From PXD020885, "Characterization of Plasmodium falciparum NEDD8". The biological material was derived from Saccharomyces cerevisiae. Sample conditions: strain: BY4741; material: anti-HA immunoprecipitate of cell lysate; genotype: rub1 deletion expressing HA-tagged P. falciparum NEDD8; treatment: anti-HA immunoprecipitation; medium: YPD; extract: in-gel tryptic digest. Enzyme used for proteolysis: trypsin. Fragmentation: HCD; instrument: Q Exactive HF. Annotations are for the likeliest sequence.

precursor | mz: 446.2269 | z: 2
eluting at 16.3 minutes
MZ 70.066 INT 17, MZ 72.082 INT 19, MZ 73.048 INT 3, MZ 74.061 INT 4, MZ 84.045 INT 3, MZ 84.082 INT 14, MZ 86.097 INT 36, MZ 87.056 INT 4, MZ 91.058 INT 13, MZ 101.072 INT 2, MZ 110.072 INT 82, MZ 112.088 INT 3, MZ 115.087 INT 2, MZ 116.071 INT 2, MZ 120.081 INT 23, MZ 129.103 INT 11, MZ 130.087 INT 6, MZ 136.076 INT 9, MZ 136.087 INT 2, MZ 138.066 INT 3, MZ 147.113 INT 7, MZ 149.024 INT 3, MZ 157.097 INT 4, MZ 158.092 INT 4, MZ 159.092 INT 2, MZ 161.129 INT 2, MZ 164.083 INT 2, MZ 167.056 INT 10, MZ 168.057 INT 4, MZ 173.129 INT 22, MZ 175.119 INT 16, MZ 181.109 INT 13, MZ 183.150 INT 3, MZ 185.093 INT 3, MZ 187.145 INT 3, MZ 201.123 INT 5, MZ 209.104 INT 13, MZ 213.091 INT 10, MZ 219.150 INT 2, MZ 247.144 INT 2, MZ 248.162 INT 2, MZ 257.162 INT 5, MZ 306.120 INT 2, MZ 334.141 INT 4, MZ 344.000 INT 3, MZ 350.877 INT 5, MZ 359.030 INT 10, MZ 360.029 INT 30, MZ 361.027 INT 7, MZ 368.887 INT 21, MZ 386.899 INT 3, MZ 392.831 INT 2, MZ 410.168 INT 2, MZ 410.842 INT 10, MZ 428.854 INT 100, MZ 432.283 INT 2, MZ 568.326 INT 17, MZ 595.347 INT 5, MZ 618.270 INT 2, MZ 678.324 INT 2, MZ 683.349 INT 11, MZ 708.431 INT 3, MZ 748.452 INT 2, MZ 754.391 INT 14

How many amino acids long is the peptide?
It contains 7 residues.

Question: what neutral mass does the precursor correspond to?
890.439 Da, where the mass equals 2 times (m/z − 1.00728).

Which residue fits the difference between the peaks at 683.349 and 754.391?
The step is 71.042; alanine (A) has residue mass 71.037 and matches it.

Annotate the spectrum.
[(175.12, "y1 +R"), (568.33, "y4 +FFV"), (683.35, "y5 +D"), (754.39, "y6 +A"), (209.10, "b2 +HA"), (618.27, "b5 +DFF"), (158.09, "y1-NH3"), (257.16, "y2-NH3"), (306.12, "b3-H2O"), (181.11, "a2"), (334.14, "ADF internal"), (72.08, "Imm-V"), (110.07, "Imm-H"), (112.09, "Imm-R-NH3"), (120.08, "Imm-F")]

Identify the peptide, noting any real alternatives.
HADFFVR
Est. probability: 99%

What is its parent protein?
26S proteasome regulatory subunit RPN7 (RPN7, Q06103), residues 325 to 331.

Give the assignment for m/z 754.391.
m/z 754.391, ion y6, the last 6 residues (ADFFVR), charge 1+.

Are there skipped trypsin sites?
It has none.